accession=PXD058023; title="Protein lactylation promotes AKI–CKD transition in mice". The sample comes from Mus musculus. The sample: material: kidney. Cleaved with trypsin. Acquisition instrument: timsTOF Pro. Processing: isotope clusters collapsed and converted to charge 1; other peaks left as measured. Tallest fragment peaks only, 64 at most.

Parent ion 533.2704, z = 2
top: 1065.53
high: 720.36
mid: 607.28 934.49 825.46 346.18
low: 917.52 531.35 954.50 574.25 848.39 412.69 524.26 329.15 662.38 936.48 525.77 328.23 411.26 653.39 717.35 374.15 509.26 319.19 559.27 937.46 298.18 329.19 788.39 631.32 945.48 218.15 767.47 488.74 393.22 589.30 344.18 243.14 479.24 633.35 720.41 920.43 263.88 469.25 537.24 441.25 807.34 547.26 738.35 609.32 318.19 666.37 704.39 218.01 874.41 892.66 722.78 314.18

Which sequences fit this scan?
MK(+86.04)LEMEAK (confidence 90%)

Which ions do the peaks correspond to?
y2 +AK 218.15, y5 +EME 607.28, y6 +L 720.36, y7 +K(+86.04) 934.49, b2 +MK(+86.04) 346.18, b6 848.39, b2-NH3 329.15, b3-H2O 441.25, precursor-H2O(2+) 524.26, precursor 1065.53

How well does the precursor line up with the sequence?
That is an error of +1.5 ppm, since the calculated m/z is 533.2696.

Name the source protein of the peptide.
Unconventional myosin-VI (Myo6, Q64331), residues 956 to 963.

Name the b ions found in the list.
b2 and b6.

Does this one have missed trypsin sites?
None present.